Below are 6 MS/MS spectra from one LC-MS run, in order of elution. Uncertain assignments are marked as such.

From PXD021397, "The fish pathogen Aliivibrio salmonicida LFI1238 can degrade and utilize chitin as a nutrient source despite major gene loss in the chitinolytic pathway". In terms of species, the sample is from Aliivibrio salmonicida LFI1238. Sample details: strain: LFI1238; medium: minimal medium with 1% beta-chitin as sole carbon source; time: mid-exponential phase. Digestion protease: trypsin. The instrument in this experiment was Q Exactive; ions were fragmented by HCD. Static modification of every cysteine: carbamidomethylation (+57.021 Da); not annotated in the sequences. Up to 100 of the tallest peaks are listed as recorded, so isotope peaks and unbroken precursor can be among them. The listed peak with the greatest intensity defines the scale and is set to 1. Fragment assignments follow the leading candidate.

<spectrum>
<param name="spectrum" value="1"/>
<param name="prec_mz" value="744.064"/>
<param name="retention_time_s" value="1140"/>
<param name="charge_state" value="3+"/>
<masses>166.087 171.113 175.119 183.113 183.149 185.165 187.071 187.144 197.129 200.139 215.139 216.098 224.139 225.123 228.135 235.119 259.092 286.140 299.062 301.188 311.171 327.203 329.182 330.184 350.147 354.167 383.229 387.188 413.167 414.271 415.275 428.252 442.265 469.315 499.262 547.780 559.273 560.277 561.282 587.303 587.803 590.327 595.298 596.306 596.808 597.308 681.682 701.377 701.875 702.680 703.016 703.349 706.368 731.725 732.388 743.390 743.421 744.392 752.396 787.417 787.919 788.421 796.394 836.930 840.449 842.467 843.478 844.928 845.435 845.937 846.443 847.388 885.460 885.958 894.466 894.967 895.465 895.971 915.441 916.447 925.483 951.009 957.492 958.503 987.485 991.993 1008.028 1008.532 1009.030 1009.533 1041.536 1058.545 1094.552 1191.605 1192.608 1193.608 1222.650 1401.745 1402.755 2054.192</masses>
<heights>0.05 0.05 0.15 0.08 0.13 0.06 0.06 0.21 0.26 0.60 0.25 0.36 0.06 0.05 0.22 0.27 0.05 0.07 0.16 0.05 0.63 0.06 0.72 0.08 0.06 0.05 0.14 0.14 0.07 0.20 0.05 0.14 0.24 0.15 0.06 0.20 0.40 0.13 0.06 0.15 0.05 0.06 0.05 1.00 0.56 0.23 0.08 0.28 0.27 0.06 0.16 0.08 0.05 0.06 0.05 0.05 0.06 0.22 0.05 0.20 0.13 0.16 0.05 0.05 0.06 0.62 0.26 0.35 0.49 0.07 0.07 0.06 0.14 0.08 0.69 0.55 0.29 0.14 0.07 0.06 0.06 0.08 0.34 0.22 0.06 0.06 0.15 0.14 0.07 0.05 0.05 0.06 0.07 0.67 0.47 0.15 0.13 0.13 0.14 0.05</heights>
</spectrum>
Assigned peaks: none made
Peptide: unidentified
Neutral mass: 2229.170 Da

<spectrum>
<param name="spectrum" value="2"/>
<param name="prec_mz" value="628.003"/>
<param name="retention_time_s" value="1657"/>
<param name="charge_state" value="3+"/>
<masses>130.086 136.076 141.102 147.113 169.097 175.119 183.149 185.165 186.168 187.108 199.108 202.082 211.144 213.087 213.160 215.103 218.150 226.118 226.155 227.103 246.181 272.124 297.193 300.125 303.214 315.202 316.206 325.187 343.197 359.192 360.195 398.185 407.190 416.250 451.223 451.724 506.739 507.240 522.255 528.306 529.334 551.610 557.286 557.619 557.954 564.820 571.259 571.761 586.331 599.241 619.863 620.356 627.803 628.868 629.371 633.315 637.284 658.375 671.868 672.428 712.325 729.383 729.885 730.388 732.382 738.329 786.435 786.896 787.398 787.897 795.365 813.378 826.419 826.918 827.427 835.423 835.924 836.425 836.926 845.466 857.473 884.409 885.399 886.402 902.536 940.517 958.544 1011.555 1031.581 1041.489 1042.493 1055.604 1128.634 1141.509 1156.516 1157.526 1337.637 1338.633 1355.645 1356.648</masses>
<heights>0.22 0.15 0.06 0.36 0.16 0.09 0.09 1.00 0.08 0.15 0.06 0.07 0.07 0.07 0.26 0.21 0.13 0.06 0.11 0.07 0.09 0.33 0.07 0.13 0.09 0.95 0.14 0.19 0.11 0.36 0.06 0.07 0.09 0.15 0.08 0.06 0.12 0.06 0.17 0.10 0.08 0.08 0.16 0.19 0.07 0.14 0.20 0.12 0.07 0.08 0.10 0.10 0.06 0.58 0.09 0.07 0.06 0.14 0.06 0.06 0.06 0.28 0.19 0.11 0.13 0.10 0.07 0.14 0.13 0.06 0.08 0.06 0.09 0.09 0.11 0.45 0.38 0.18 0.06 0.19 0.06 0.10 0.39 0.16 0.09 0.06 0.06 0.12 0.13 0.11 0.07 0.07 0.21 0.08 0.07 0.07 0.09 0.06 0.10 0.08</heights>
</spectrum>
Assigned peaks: none made
Peptide: no peptide assigned
Neutral mass: 1880.987 Da
Seems to contain ions of: VDGVFTDYPDK, 2+, precursor 628.30. Ions: y_1 147.113, b_2 215.103, b_3 272.124, y_3 359.192, y_4 522.255, y_5 637.284, y_6 738.329, y_7 885.399, y_9 1041.489, y_10 1156.516

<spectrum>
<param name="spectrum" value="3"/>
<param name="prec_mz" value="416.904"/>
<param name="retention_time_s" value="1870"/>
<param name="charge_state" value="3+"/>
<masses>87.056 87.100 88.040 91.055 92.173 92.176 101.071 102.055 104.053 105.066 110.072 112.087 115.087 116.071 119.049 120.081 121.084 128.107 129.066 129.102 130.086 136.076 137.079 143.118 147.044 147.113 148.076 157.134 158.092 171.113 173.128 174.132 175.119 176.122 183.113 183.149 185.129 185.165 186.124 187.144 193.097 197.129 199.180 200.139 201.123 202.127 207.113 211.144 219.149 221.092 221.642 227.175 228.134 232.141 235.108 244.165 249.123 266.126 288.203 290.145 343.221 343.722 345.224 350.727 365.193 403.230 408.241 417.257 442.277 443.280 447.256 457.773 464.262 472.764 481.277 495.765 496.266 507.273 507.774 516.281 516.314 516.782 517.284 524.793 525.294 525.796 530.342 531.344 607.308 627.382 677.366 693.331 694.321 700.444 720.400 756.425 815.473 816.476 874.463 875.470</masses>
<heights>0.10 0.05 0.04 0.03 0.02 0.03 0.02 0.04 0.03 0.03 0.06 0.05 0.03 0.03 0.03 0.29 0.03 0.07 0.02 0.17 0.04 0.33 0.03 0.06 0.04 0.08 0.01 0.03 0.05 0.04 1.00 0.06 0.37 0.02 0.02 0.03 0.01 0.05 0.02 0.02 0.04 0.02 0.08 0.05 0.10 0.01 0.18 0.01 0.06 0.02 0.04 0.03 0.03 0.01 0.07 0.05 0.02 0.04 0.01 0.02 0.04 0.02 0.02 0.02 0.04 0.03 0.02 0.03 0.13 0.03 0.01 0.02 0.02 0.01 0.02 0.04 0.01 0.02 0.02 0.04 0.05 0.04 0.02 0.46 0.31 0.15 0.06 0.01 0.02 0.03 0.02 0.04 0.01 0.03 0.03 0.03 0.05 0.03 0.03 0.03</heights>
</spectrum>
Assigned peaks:
175.119  y_1
232.141  y_2
345.224  y_3
442.277  y_4
221.642  y_4²⁺
266.126  b_2
365.193  b_3
464.262  b_4
693.331  b_6
158.092  y_1-NH3
87.056  immonium N
88.040  immonium D
101.071  immonium Q
110.072  immonium H
112.087  immonium R-NH3
176.122  y_1 isotope
443.280  y_4 isotope
Peptide: HQVVNDLPLGR via the M+1 peak - 0.85
Monoisotopic mass: 1246.6782 Da | Matched intensity: 17% | Neutral mass: 1247.690 Da (M+1 peak) | Order taken from the database: H1-Q2, N5-D6
Likely interfering peptide: YGLVDAVLNKR, 3+, precursor 416.58. Ions: b_2 221.092, y_3 417.257, y_4 530.342, y_6 700.444, y_7 815.473

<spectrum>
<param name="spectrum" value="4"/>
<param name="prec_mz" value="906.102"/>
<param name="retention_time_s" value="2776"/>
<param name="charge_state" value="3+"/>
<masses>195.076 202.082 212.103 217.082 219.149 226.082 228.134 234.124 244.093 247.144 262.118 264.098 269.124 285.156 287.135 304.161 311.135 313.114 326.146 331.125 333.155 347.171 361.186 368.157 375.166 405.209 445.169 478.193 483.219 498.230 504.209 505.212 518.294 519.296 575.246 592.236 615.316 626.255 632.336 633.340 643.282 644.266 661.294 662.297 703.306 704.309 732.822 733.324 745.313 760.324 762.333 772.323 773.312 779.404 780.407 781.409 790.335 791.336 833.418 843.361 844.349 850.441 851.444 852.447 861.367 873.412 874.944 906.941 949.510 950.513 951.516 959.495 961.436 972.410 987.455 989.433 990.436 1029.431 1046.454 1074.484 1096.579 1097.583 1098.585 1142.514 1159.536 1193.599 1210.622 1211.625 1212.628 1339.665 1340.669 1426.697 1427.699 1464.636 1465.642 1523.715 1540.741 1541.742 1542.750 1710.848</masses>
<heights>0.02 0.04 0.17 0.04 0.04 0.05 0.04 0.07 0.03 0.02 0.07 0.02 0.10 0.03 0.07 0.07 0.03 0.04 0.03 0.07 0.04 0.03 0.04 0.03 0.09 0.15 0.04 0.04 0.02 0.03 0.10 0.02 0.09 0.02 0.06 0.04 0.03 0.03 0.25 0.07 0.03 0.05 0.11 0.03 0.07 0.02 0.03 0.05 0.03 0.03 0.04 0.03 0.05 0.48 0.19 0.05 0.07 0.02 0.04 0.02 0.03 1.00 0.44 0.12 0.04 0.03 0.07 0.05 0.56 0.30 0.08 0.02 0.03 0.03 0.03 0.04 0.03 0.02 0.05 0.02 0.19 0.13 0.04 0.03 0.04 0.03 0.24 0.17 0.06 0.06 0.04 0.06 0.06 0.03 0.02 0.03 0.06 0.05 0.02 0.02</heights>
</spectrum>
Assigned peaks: none made
Peptide: unknown
Neutral mass: 2715.284 Da

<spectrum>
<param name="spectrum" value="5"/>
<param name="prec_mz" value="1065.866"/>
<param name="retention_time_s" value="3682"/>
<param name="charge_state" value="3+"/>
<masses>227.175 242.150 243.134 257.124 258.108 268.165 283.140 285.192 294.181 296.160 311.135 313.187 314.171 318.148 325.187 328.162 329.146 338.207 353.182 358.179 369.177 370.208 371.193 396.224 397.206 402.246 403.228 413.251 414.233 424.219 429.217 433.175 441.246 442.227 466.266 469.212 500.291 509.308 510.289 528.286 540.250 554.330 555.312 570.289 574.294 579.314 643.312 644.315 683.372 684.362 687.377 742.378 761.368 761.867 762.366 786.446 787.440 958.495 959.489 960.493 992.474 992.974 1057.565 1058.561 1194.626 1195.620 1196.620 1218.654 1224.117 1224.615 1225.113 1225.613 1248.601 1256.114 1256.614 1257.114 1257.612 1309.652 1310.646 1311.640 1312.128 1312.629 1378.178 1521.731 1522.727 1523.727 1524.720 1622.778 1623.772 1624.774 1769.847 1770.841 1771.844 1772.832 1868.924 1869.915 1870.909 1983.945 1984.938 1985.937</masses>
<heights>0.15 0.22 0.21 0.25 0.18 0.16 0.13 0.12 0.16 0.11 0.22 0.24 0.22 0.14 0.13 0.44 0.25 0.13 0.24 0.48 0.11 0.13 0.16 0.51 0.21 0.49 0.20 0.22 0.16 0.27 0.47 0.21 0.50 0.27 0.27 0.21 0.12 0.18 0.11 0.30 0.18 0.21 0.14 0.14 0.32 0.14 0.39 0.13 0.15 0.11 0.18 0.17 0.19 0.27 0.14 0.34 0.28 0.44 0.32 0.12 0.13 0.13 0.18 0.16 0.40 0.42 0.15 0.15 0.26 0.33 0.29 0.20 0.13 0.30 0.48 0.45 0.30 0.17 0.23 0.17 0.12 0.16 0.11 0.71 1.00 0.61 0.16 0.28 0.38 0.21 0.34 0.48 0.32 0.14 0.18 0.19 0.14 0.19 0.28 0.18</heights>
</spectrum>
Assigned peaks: none made
Peptide: no peptide assigned
Neutral mass: 3194.576 Da

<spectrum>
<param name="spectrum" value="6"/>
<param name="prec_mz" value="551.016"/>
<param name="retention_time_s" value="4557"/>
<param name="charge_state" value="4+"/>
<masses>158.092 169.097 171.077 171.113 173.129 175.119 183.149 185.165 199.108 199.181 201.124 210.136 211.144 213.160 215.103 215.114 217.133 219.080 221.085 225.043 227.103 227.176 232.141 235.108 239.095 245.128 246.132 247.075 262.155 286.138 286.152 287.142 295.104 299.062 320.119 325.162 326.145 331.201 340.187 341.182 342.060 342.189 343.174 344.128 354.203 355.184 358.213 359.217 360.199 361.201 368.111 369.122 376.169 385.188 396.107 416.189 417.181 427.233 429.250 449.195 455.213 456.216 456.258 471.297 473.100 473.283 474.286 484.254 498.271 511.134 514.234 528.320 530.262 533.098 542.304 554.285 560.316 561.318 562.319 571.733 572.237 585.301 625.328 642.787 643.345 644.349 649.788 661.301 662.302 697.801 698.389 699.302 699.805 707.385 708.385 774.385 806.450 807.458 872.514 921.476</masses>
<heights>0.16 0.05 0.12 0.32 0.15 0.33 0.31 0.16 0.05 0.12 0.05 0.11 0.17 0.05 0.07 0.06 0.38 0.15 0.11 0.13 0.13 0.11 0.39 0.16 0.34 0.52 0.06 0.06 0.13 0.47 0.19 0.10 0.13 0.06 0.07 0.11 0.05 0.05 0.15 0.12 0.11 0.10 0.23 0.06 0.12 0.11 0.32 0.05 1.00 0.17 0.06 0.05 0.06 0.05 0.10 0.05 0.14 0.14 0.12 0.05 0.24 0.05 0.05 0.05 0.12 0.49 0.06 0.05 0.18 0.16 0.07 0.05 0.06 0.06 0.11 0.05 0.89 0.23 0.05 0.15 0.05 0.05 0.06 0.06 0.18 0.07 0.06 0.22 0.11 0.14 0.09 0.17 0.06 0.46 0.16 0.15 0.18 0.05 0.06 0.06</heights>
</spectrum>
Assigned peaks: none made
Peptide: none found
Neutral mass: 2200.035 Da